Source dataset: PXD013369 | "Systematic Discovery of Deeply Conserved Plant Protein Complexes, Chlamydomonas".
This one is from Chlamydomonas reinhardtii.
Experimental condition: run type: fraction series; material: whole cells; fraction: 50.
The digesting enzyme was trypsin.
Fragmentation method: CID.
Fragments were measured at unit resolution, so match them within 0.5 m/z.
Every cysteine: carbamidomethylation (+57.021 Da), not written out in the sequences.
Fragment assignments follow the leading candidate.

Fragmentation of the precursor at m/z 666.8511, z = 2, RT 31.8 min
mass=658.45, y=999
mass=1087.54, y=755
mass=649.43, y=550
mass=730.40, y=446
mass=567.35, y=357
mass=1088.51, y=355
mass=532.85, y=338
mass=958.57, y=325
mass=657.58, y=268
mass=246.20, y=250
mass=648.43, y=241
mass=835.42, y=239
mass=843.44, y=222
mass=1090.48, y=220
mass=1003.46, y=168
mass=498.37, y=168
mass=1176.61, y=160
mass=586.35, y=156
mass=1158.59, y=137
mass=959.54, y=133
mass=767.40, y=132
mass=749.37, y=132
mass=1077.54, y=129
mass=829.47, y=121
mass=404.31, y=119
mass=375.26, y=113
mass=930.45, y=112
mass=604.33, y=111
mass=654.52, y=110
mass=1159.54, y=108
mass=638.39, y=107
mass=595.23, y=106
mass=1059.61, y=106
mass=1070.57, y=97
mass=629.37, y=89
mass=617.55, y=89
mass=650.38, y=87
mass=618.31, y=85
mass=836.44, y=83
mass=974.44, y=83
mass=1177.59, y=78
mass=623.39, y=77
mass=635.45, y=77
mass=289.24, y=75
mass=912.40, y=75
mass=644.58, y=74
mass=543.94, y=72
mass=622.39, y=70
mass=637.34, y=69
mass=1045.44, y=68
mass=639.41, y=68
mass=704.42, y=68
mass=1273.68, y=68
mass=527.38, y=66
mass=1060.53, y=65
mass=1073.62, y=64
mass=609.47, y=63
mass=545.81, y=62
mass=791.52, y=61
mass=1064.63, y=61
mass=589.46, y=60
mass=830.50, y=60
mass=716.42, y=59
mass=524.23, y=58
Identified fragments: y2 = 246.20, y3 = 375.26, b4 = 498.37, b5 = 629.37, y6 = 704.42, b6 = 716.42, b7 = 829.47, b7 13C = 830.50, y7 = 835.42, y7 13C = 836.44, b8 = 958.57, b8 13C = 959.54, a9 or y9-H2O = 1059.61, b9-NH3 = 1070.57, y9 = 1077.54, b9 = 1087.54, b9 13C = 1088.51, b10 = 1158.59, y10 = 1176.61, y10 13C = 1177.59
Possible identities:
1. RVLEMSLEEAR (near certain, 99%)
Mods: none
Elemental formula: C55H97N17O19S
Calculated mass: 1331.6867 Da
Intensity explained: 34%
Protein: Clp R domain-containing protein (CHLRE_43g760497v5, A0A2K3CMT5)
Precursor neutral mass: 1331.688 Da
Order not fixed by the main ion series: L3-E4